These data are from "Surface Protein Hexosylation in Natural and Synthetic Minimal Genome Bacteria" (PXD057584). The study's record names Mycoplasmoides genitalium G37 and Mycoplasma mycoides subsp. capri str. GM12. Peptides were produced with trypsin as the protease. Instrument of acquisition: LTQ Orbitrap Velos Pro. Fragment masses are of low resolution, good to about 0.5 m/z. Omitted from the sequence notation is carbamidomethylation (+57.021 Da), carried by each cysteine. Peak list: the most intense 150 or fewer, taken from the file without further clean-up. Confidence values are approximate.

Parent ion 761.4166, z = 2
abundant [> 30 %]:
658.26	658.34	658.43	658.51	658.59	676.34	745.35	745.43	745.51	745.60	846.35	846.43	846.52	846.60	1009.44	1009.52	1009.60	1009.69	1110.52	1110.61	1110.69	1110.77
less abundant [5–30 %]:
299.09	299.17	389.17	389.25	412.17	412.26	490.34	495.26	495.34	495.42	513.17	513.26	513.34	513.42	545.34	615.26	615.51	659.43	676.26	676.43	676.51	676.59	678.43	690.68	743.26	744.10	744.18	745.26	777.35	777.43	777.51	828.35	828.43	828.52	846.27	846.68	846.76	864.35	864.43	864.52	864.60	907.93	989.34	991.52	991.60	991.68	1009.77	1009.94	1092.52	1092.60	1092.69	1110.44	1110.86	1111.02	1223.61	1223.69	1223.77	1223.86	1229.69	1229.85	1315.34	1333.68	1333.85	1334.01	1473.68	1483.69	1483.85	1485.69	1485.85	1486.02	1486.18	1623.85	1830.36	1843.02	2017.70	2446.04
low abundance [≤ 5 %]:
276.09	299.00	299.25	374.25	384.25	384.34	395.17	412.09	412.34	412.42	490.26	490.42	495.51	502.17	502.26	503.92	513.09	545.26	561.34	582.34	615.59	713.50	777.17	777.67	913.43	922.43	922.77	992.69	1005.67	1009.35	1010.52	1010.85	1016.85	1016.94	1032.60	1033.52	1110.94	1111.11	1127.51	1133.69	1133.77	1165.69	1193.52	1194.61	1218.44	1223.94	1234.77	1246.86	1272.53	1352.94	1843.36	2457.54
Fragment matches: 276.09 is y2, 299.09 is b3, 384.25 is a4, 389.25 is y3, 395.17 is b4-NH3, 412.17 is b4, 490.34 is y4, 495.34 is b5-H2O, 513.26 is b5, 561.34 is y5, 658.43 is y6, 676.34 is b6, 745.51 is y7, 777.43 is b7, 828.43 is y8-H2O, 846.52 is y8, 864.43 is b8, 991.60 is y9-H2O, 1009.60 is y9, 1032.60 is b10, 1033.52 is b10 M+1, 1092.60 is y10-H2O, 1110.61 is y10, 1133.69 is b11, 1223.77 is y11, 1229.69 is b12-NH3, 1246.86 is b12, 1333.85 is y12-H2O
Plausible peptides: {"VAQITYTSPATITR": "confident, 99%"}
Mods: none | Elemental formula: C67H112N18O22 | Calculated mass: 1520.8199 Da | Explained intensity: 27% | Backbone bonds with an ion: 10 of 13 | Neutral mass: 1520.819 Da | Residues the ladder does not order: V1-Q3, T13-R14